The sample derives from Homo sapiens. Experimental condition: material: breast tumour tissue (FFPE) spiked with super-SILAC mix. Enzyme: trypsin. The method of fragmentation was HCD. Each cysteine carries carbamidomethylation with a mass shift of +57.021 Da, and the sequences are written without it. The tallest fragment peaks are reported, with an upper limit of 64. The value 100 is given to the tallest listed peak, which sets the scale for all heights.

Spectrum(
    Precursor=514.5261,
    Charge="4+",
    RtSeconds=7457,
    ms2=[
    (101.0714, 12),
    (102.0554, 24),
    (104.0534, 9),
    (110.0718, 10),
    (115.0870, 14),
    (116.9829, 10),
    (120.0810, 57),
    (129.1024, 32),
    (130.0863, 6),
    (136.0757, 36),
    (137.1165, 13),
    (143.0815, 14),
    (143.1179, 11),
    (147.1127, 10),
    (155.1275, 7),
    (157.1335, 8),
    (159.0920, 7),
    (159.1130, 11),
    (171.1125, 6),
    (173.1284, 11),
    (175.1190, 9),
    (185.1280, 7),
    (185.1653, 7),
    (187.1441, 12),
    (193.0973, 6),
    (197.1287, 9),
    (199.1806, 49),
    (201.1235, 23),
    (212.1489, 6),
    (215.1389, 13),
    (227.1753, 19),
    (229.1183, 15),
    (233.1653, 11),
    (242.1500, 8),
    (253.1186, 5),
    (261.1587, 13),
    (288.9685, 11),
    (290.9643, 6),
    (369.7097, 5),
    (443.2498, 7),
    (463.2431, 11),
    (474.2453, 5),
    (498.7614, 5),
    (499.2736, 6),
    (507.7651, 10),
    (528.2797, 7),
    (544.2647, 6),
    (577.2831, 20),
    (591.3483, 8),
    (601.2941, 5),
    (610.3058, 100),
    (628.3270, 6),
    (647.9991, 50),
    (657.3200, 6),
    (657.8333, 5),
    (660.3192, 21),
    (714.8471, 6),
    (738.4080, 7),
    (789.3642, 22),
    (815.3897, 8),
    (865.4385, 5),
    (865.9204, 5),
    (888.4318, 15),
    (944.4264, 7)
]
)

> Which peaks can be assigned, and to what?
175.1190 -> y1+ +R | 463.2431 -> y3+ +KC | 591.3483 -> y4+ +K | 738.4080 -> y5+ +F | 369.7097 -> y5++ | 443.2498 -> y6++ +F | 507.7651 -> y7++ +E | 544.2647 -> y12+++ | 577.2831 -> y13+++ +V | 610.3058 -> y14+++ +V | 647.9991 -> y15+++ +L | 227.1753 -> b2+ +LL | 498.7614 -> y7-H2O++ | 199.1806 -> a2+ | 102.0554 -> imm(E) | 120.0810 -> imm(F)

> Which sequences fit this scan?
LLVVDRETDEFFKKCR, 0.99

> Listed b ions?
b2.

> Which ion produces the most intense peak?
The m/z 610.3058 peak is y14+++, meaning the last 14 residues (VVDRETDEFFKKCR), charge 3+.